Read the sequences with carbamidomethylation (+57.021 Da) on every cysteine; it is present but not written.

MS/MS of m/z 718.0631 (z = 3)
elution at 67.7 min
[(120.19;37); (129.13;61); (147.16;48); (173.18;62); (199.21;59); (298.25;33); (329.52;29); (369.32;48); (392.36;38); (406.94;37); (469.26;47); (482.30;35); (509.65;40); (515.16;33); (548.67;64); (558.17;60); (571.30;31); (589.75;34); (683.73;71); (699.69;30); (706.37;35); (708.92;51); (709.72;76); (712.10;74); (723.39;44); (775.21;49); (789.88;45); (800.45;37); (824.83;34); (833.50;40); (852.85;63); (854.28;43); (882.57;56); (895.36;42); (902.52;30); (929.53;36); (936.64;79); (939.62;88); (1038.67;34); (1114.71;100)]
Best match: KGGNGANAIVGVPEVIDTATLR (confidence 90%)
PTMs: none; Cleavages seen: 3 of 21; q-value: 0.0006; Measured neutral mass: 2151.167 Da
Fragment assignments:
329.52	a4 or y6-18^2
392.36	b9^2
712.10	precursor-18^3
882.57	b10 or b19^2
939.62	b11
1038.67	b12
1114.71	y10

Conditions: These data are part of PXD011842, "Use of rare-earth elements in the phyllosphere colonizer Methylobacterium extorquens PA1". Sampled organism(s): Methylorubrum extorquens PA1. The study examines how rare-earth elements such as La3+ regulate methanol dehydrogenases and other proteins in the phyllosphere bacterium Methylobacterium extorquens PA1. Proteomes of bacteria recovered from Arabidopsis thaliana leaves (in planta) were compared with those of bacteria grown on plates, and La3+-regulated proteins were identified in defined media. The sample: strain: PA1; material: bacterial cells; setting: in planta (Arabidopsis thaliana phyllosphere). Enzyme used for proteolysis: trypsin. Tandem mass spectra were obtained on Orbitrap Fusion by means of HCD fragmentation. Fragment m/z values are accurate only to about 0.5.